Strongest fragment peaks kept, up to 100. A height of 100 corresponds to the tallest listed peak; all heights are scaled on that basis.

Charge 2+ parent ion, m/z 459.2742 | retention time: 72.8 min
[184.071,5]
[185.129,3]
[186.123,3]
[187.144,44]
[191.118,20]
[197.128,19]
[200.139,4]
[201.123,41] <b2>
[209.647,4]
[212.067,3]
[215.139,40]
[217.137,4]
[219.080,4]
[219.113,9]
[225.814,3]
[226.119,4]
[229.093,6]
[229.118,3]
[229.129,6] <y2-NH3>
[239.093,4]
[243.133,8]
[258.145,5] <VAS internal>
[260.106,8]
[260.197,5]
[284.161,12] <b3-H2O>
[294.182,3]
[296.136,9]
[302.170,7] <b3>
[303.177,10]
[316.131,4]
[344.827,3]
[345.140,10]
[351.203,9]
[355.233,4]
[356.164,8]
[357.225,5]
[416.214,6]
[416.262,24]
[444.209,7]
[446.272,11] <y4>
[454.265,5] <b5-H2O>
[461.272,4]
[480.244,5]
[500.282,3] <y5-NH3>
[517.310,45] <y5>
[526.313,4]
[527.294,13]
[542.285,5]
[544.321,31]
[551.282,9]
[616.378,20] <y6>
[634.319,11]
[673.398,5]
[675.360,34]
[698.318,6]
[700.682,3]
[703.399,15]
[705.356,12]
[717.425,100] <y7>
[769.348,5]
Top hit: TVTVASIAR, probability 99%
Calculated mass: 916.5342 Da | Precursor mass error: -0.4 ppm | Cleavages seen: 4 of 8 | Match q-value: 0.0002 | Residues the ladder does not order: T1-V2, S6-R9
Likely also present: FAM[+15.9949]AEGFK/2 at m/z 458.72, with b2 219.113, y2 294.182, y3 351.203, y4 480.244, y5 551.282, y6 698.318

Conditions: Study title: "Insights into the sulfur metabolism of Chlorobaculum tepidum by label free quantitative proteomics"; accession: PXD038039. The origin of the sample is Chlorobaculum tepidum TLS. Sample details: material: whole cell lysate; time: 40 hours post incubation. Proteins were subjected to digestion with trypsin. Fragmentation method: HCD.